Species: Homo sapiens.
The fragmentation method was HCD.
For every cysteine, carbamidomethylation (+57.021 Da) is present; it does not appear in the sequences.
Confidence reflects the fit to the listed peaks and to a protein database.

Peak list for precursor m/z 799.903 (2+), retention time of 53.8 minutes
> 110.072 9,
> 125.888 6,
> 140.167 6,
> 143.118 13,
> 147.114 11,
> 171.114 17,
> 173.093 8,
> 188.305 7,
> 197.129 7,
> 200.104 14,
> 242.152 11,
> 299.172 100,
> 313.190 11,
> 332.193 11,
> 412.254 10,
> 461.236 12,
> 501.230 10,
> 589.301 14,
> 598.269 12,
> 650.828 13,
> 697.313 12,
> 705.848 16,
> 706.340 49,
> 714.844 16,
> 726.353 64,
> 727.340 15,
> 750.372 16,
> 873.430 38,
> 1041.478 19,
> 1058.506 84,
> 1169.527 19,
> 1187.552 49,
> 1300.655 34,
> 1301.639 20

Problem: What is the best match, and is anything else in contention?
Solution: VAQLEGQFHQENAK
Estimated confidence: firm, 99%

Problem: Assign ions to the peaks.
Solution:
y1: 147.114
y3: 332.193
y4: 461.236
y5: 589.301
y6: 726.353
y9: 1058.506
y10: 1187.552
y11(2+): 650.828
y12(2+): 714.844
y13(2+): 750.372
b2: 171.114
b3: 299.172
b4: 412.254
y9-NH3: 1041.478
y10-H2O: 1169.527
y12-H2O(2+): 705.848
y12-NH3(2+): 706.340
a2: 143.118
int AQ: 200.104
int QL: 242.152
int AQL: 313.190
Imm-H: 110.072